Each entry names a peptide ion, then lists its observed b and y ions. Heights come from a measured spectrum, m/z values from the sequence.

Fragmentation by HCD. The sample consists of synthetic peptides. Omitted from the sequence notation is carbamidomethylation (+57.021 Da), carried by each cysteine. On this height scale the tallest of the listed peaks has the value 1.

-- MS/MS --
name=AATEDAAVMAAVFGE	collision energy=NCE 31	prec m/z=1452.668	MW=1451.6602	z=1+
| mass/charge | Abundance | annotation |
| :--- | :--- | :--- |
| 488.199 | 0.47 | b5 |
| 559.236 | 0.61 | b6 |
| 630.273 | 0.90 | b7 |
| 729.341 | 0.97 | b8 |
| 860.382 | 0.51 | b9 |
| 931.419 | 1.00 | b10 |
| 1002.456 | 0.35 | b11 |

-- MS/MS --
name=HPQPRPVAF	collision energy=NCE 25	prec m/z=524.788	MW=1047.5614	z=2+
| mass/charge | Abundance | annotation |
| :--- | :--- | :--- |
| 166.086 | 0.03 | y1 |
| 235.119 | 0.24 | b2 |
| 237.123 | 0.02 | y2 |
| 363.178 | 0.03 | b3 |
| 406.730 | 0.02 | b7++ |
| 433.245 | 0.02 | y4 |
| 442.248 | 0.06 | b8++ |
| 456.259 | 1.00 | y8++ |
| 616.331 | 0.02 | b5 |
| 686.398 | 0.38 | y6 |
| 814.457 | 0.26 | y7 |
| 911.510 | 0.47 | y8 |

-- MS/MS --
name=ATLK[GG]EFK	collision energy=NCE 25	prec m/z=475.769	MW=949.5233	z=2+
| mass/charge | Abundance | annotation |
| :--- | :--- | :--- |
| 147.113 | 0.23 | y1 |
| 173.092 | 0.44 | b2 |
| 294.181 | 0.36 | y2 |
| 389.727 | 0.49 | y5++ |
| 423.224 | 0.18 | y3 |
| 440.250 | 0.44 | y6++ |
| 528.314 | 0.05 | b4 |
| 657.357 | 0.14 | b5 |
| 665.362 | 0.63 | y4 |
| 778.446 | 1.00 | y5 |
| 804.425 | 0.12 | b6 |
| 879.493 | 0.15 | y6 |

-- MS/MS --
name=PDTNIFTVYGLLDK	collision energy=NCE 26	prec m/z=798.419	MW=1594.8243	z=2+
| mass/charge | Abundance | annotation |
| :--- | :--- | :--- |
| 147.113 | 0.06 | y1 |
| 213.087 | 0.21 | b2 |
| 262.140 | 0.11 | y2 |
| 314.135 | 0.17 | b3 |
| 375.224 | 0.11 | y3 |
| 428.178 | 0.33 | b4 |
| 488.308 | 0.03 | y4 |
| 541.262 | 0.44 | b5 |
| 545.329 | 0.15 | y5 |
| 688.330 | 0.12 | b6 |
| 708.393 | 0.27 | y6 |
| 807.461 | 0.15 | y7 |
| 888.446 | 0.04 | b8 |
| 908.509 | 0.39 | y8 |
| 1051.510 | 0.03 | b9 |
| 1055.577 | 1.00 | y9 |
| 1108.531 | 0.02 | b10 |
| 1168.661 | 0.15 | y10 |
| 1221.615 | 0.02 | b11 |
| 1282.704 | 0.10 | y11 |
| 1383.752 | 0.14 | y12 |
| 1449.726 | 0.01 | b13 |
| 1498.779 | 0.06 | y13 |

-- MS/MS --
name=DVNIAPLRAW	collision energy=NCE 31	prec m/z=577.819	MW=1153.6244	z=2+
| mass/charge | Abundance | annotation |
| :--- | :--- | :--- |
| 205.097 | 0.03 | y1 |
| 215.103 | 0.26 | b2 |
| 276.134 | 0.01 | y2 |
| 321.690 | 0.04 | y5++ |
| 329.146 | 0.75 | b3 |
| 357.208 | 0.01 | y6++ |
| 432.235 | 0.03 | y3 |
| 442.230 | 0.15 | b4 |
| 513.267 | 0.03 | b5 |
| 545.319 | 0.02 | y4 |
| 642.372 | 1.00 | y5 |
| 713.409 | 0.98 | y6 |
| 826.493 | 0.15 | y7 |
| 879.505 | 0.01 | b8 |
| 940.536 | 0.16 | y8 |

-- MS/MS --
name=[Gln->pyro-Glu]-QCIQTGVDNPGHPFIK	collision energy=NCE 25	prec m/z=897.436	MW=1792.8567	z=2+
| mass/charge | Abundance | annotation |
| :--- | :--- | :--- |
| 147.113 | 0.16 | y1 |
| 260.197 | 0.08 | y2 |
| 272.070 | 0.21 | b2 |
| 385.154 | 0.38 | b3 |
| 407.265 | 0.04 | y3 |
| 504.318 | 1.00 | y4 |
| 513.213 | 0.24 | b4 |
| 590.809 | 0.04 | y11++ |
| 614.260 | 0.36 | b5 |
| 641.333 | 0.19 | y12++ |
| 671.282 | 0.10 | b6 |
| 698.398 | 0.05 | y6 |
| 705.362 | 0.20 | y13++ |
| 761.904 | 0.08 | y14++ |
| 770.350 | 0.16 | b7 |
| 795.451 | 0.53 | y7 |
| 885.377 | 0.03 | b8 |
| 909.494 | 0.30 | y8 |
| 999.420 | 0.03 | b9 |
| 1024.521 | 0.38 | y9 |
| 1123.589 | 0.09 | y10 |
| 1180.611 | 0.43 | y11 |
| 1281.659 | 0.30 | y12 |
| 1290.553 | 0.28 | b12 |
| 1409.717 | 0.04 | y13 |
| 1534.674 | 0.02 | b14 |
| 1647.758 | 0.06 | b15 |

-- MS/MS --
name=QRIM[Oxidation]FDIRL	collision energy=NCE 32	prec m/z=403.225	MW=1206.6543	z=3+
| mass/charge | Abundance | annotation |
| :--- | :--- | :--- |
| 132.102 | 0.06 | y1 |
| 199.629 | 0.02 | b3++ |
| 285.167 | 0.18 | b2 |
| 288.203 | 0.55 | y2 |
| 398.251 | 0.17 | b3 |
| 401.287 | 1.00 | y3 |
| 516.314 | 0.36 | y4 |
| 540.305 | 0.01 | y8++ |
| 545.286 | 0.07 | b4 |
| 663.382 | 0.18 | y5 |
| 810.418 | 0.02 | y6 |

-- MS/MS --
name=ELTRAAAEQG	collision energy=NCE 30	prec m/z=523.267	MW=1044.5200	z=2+
| mass/charge | Abundance | annotation |
| :--- | :--- | :--- |
| 204.098 | 0.32 | y2 |
| 243.134 | 0.07 | b2 |
| 321.682 | 0.01 | b6++ |
| 333.140 | 0.03 | y3 |
| 357.201 | 0.02 | b7++ |
| 404.178 | 0.02 | y4 |
| 421.722 | 0.06 | b8++ |
| 458.746 | 0.01 | y9++ |
| 485.751 | 0.02 | b9++ |
| 500.283 | 0.05 | b4 |
| 571.320 | 0.04 | b5 |
| 642.357 | 0.25 | b6 |
| 702.353 | 0.04 | y7 |
| 713.394 | 0.48 | b7 |
| 803.401 | 0.18 | y8 |
| 842.437 | 1.00 | b8 |
| 916.485 | 0.01 | y9 |

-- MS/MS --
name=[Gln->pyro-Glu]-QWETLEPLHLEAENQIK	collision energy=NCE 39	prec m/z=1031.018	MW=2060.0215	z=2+
| mass/charge | Abundance | annotation |
| :--- | :--- | :--- |
| 147.113 | 0.22 | y1 |
| 260.197 | 0.14 | y2 |
| 298.119 | 1.00 | b2 |
| 388.255 | 0.04 | y3 |
| 427.161 | 0.53 | b3 |
| 502.298 | 0.13 | y4 |
| 528.209 | 0.58 | b4 |
| 541.285 | 0.09 | y9++ |
| 597.828 | 0.01 | y10++ |
| 631.341 | 0.06 | y5 |
| 641.293 | 0.07 | b5 |
| 646.354 | 0.03 | y11++ |
| 702.378 | 0.17 | y6 |
| 770.336 | 0.06 | b6 |
| 831.421 | 0.15 | y7 |
| 901.423 | 0.04 | b15++ |
| 944.505 | 0.15 | y8 |
| 1081.564 | 0.11 | y9 |
| 1117.531 | 0.07 | b9 |
| 1194.648 | 0.03 | y10 |
| 1230.615 | 0.04 | b10 |
| 1291.700 | 0.13 | y11 |
| 1359.658 | 0.06 | b11 |
| 1420.743 | 0.02 | y12 |
| 1430.695 | 0.03 | b12 |
| 1533.827 | 0.01 | y13 |
| 1559.738 | 0.03 | b13 |
| 1673.781 | 0.03 | b14 |

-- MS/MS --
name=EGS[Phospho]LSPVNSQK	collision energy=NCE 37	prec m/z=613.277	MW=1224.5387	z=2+
| mass/charge | Abundance | annotation |
| :--- | :--- | :--- |
| 147.113 | 0.17 | y1 |
| 187.071 | 0.06 | b2 |
| 275.171 | 0.10 | y2 |
| 336.687 | 0.12 | y6++ |
| 354.070 | 0.07 | b3 |
| 362.203 | 0.22 | y3 |
| 380.203 | 0.07 | y7++ |
| 476.246 | 0.36 | y4 |
| 575.315 | 0.14 | y5 |
| 672.367 | 1.00 | y6 |
| 759.400 | 0.47 | y7 |

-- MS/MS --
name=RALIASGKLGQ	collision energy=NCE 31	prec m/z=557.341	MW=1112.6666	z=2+
| mass/charge | Abundance | annotation |
| :--- | :--- | :--- |
| 147.076 | 0.40 | y1 |
| 204.098 | 0.41 | y2 |
| 317.182 | 0.24 | y3 |
| 341.230 | 0.07 | b3 |
| 399.253 | 0.07 | b8++ |
| 445.277 | 0.06 | y4 |
| 454.314 | 0.23 | b4 |
| 455.795 | 1.00 | b9++ |
| 484.306 | 0.75 | b10++ |
| 502.298 | 0.07 | y5 |
| 525.351 | 0.32 | b5 |
| 612.383 | 0.35 | b6 |
| 660.367 | 0.11 | y7 |
| 669.404 | 0.53 | b7 |
| 797.499 | 0.90 | b8 |
| 910.583 | 0.25 | b9 |
| 967.605 | 0.29 | b10 |

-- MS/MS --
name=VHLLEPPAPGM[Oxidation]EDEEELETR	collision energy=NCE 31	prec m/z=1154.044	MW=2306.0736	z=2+
| mass/charge | Abundance | annotation |
| :--- | :--- | :--- |
| 175.119 | 0.05 | y1 |
| 237.135 | 0.82 | b2 |
| 276.167 | 0.07 | y2 |
| 350.219 | 1.00 | b3 |
| 405.209 | 0.02 | y3 |
| 463.303 | 0.32 | b4 |
| 518.293 | 0.06 | y4 |
| 592.345 | 0.77 | b5 |
| 647.336 | 0.03 | y5 |
| 689.398 | 0.03 | b6 |
| 725.804 | 0.08 | y12++ |
| 761.322 | 0.02 | y13++ |
| 776.378 | 0.03 | y6 |
| 809.849 | 0.05 | y14++ |
| 857.488 | 0.07 | b8 |
| 858.375 | 0.64 | y15++ |
| 905.421 | 0.16 | y7 |
| 1020.448 | 0.04 | y8 |
| 1104.510 | 0.02 | y19++ |
| 1353.547 | 0.01 | y11 |
| 1450.600 | 0.13 | y12 |
| 1521.637 | 0.04 | y13 |
| 1618.690 | 0.07 | y14 |
| 1715.743 | 0.46 | y15 |
| 1844.786 | 0.04 | y16 |
| 1957.870 | 0.02 | y17 |

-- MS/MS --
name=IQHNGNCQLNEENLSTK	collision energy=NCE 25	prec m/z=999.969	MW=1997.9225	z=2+
| mass/charge | Abundance | annotation |
| :--- | :--- | :--- |
| 248.160 | 0.05 | y2 |
| 335.193 | 0.16 | y3 |
| 379.209 | 0.15 | b3 |
| 448.277 | 0.07 | y4 |
| 493.252 | 0.12 | b4 |
| 562.320 | 0.07 | y5 |
| 664.316 | 0.07 | b6 |
| 691.362 | 0.04 | y6 |
| 824.347 | 0.06 | b7 |
| 832.876 | 0.06 | b14++ |
| 879.397 | 1.00 | y15++ |
| 934.448 | 0.15 | y8 |
| 943.427 | 0.04 | y16++ |
| 952.405 | 0.05 | b8 |
| 1047.532 | 0.06 | y9 |
| 1065.489 | 0.10 | b9 |
| 1179.532 | 0.03 | b10 |
| 1335.621 | 0.07 | y11 |
| 1449.664 | 0.04 | y12 |
| 1506.685 | 0.15 | y13 |
| 1620.728 | 0.16 | y14 |
| 1664.745 | 0.13 | b14 |
| 1757.787 | 0.05 | y15 |